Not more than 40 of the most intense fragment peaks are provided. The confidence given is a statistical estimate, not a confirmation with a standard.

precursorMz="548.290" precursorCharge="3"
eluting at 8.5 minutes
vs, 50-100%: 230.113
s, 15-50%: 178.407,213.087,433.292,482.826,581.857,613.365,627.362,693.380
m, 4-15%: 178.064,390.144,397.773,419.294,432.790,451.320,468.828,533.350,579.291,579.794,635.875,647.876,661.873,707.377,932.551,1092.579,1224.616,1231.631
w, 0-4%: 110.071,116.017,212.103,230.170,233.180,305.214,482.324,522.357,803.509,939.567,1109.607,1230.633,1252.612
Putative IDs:
#1 (+304.21)-K(+304.21)GAVEC(+57.02)C(+57.02)PN - confident
Modified residues: a TMTpro tag on the N-terminus, a TMTpro tag on K1, carbamidomethylation on C6 and carbamidomethylation on C7; Elemental formula: C56[13C]14H117N15[15N]4O21S2; Cleavages seen: 5 of 8; From protein: DnaJ homolog subfamily A member 1 (DNAJA1, P31689); Position in protein: 144-152; Organism: Homo sapiens; Precursor neutral mass: 1641.848 Da; Order not shown by the fragments: K1-G2, E5-C6, P8-N9
Annotation:
- y2, 230.113
- b4^2, 482.826
- b3^2, 433.292
- b6^2, 627.362
- y2-NH3, 213.087
- b7^2, 707.377
- b2^2, 397.773
- y3, 390.144
- cleaved tag, 305.214
- y2-H2O, 212.103

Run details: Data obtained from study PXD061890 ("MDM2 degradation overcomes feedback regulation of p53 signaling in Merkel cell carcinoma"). Sample species: Homo sapiens. Enzymatic digestion was performed using trypsin. Instrument used: Orbitrap Fusion Lumos. Fragmentation used: HCD.